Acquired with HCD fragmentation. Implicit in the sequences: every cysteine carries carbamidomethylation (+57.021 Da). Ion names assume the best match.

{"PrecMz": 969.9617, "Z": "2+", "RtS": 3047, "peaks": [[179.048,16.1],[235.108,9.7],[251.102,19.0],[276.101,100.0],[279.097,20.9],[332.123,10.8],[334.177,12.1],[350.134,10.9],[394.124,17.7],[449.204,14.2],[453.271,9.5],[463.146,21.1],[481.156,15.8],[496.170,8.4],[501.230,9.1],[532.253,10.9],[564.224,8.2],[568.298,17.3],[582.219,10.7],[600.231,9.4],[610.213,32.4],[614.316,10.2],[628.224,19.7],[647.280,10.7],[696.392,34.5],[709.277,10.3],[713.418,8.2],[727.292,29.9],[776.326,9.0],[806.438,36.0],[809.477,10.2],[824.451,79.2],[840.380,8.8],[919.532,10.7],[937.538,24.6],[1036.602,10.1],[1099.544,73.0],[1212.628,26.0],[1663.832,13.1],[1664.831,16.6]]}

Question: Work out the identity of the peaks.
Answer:
179.048	y1
276.101	y2
532.253	y4
647.280	y5
776.326	y6
1099.544	y9
1212.628	y10
279.097	b2
394.124	b3
481.156	b4
628.224	b5
727.292	b6
840.380	b7
1663.832	b14
463.146	b4-H2O
610.213	b5-H2O
709.277	b6-H2O
251.102	a2
600.231	a5
235.108	SF internal
332.123	DSF-H2O internal
334.177	SFV internal
350.134	DSF internal
449.204	DSFV internal
453.271	PLLE internal
501.230	EDKQ internal
568.298	PLLED internal
696.392	PLLEDK internal
1664.831	b14 13C

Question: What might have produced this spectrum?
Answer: DYDSFVLPLLEDKQPC
Confidence: near certain

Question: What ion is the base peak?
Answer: m/z 276.101 is assigned as y2, that is, the last 2 residues (PC), charge 1+.

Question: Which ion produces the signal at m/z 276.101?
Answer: m/z 276.101 is labelled y2, which refers to the last 2 residues (PC), charge 1+.